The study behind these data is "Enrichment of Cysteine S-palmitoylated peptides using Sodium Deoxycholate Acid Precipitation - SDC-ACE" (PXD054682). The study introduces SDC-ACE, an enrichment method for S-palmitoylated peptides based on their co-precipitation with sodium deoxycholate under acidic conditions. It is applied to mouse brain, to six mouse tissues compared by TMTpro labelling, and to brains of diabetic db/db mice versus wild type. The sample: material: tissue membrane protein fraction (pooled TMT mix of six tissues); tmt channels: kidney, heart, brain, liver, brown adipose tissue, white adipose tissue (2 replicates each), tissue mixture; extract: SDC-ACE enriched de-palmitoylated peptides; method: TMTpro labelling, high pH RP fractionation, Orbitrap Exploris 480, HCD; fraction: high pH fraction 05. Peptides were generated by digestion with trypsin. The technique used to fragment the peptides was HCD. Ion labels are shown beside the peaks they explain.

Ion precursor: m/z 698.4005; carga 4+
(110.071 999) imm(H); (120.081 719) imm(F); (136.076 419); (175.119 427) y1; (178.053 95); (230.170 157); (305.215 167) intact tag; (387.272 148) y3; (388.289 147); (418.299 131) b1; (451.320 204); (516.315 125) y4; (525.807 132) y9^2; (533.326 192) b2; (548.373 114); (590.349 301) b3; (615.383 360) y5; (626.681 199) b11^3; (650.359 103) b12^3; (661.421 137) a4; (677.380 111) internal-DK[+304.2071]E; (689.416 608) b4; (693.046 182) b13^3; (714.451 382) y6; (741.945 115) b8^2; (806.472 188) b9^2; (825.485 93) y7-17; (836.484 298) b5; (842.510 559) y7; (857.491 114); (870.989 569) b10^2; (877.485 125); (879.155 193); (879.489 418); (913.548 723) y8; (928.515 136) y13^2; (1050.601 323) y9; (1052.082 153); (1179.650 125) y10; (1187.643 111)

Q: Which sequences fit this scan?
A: [+304.2071]-IN[+0.9840]GVFVDK[+304.2071]EEHAQVVELVR
How sure: 0.99

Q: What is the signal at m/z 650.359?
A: The ion b12^3 gives the peak at m/z 650.359; it corresponds to the first 12 residues (INGVFVDKEEHA), charge 3+.

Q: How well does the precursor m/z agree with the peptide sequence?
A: The theoretical m/z is 698.3966, which gives an error of +5.6 ppm.

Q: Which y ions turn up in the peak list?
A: y1, y3, y4, y5, y6, y7, y8, y9, y10 and y13.

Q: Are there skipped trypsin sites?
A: 1, C-terminal to K8.